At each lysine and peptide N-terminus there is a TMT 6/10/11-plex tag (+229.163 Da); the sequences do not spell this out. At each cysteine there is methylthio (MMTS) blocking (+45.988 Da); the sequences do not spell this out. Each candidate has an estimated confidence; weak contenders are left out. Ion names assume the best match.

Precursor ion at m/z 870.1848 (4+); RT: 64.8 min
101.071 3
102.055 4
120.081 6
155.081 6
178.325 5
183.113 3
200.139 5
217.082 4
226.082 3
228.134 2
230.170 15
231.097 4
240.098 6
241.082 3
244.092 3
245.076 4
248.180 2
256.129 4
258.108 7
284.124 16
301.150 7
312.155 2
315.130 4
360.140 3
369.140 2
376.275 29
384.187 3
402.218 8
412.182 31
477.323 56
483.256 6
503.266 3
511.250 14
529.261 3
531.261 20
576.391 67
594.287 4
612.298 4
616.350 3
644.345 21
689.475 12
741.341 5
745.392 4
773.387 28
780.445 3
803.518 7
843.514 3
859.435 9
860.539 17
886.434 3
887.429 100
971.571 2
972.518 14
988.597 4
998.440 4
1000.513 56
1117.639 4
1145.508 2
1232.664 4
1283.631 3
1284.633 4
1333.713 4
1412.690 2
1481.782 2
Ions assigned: 376.275: y1 +K, 477.323: y2 +T, 576.391: y3 +V, 689.475: y4 +I, 803.518: y5 +N, 860.539: y6 +G, 988.597: y7 +Q, 1117.639: y8 +E, 1232.664: y9 +D, 1333.713: y10 +T, 402.218: b2 +GD, 531.261: b3 +E, 644.345: b4 +L, 773.387: b5 +Q[Deamidated], 887.429: b6 +N, 1000.513: b7 +I, 1283.631: b10 +PGE, 843.514: y6-NH3, 971.571: y7-NH3, 503.266: a3, 616.350: a4, 745.392: a5, 859.435: a6, 972.518: a7, 155.081: int. PG, 200.139: int. NI-CO, 217.082: int. TD, 228.134: int. NI, 231.097: int. TE, 240.098: int. EQ-H2O, 244.092: int. Q[Deamidated]N, 245.076: int. DE, 258.108: int. EQ, 284.124: int. PGE, 315.130: int. GEQ, 360.140: int. TEE, 412.182: int. PGEQ, 511.250: int. PGEQV, 612.298: int. PGEQVT, 101.071: Imm-Q, 102.055: Imm-E, 120.081: Imm-F, 230.170: whole tag, 1284.633: b10 M+1
Interpretation: GDELQ[Deamidated]NIPGEQVTEEQFTDEQGNIVTK (confidence 98%)
Modified residues: deamidation on Q5; Formula: C143[13C]8H239N35[15N]2O56; Error: -2.9 ppm; Share of listed intensity explained: 90%; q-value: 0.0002; Protein match: Ankyrin-1 (Ank1, Q02357); Location: 1781-1807; Residues whose order the peaks leave open: G1-D2, P8-E10, Q11-F17

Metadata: The analysed material came from Mus musculus. The sample: strain: C57BL/6J; material: quadriceps muscle; extract: TiO2 phosphopeptide enrichment (acetyl-lysine flow-through); sex: female; mixed groups: young, aged, aged + Corylin, pooled reference. Proteolysis was carried out with trypsin. Tandem mass spectra were obtained on Orbitrap Fusion Lumos.